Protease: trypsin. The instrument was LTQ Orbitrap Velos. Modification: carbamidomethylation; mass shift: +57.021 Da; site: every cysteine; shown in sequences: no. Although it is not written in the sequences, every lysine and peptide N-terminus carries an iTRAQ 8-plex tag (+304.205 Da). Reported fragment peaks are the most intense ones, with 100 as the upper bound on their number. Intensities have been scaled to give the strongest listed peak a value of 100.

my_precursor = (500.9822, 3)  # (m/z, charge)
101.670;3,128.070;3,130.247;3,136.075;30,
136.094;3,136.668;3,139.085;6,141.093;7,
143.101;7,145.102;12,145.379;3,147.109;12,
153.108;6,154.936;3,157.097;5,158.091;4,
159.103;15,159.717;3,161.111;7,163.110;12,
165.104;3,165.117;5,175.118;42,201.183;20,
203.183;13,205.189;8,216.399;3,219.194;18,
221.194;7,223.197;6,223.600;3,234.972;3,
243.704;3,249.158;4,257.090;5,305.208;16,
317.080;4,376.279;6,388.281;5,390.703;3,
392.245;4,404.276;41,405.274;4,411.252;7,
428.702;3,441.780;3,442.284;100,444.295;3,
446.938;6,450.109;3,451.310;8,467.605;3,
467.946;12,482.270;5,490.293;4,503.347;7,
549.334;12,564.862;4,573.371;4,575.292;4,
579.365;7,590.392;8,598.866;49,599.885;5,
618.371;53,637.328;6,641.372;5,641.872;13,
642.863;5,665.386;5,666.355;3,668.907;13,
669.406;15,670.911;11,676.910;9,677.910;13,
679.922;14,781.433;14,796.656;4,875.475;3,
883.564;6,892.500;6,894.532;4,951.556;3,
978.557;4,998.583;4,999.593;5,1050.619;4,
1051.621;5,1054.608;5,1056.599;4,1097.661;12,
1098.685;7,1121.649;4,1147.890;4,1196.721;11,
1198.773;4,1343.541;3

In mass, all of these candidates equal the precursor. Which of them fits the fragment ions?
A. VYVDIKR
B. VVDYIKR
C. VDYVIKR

The answer is B, VVDYIKR. Matches (b and y ions) = 6 for A, 11 for B and 6 for C.

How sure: near certain, 99%
Annotated peaks:
immonium Y	136.075
y1-NH3	158.091
y1	175.118
a1	376.279
b1	404.276
y4++	442.284
b2	503.347
y6++	549.334
y2-NH3	590.392
b3	618.371
b4	781.433
y4	883.564
b5	894.532
y5	998.583
y6	1097.661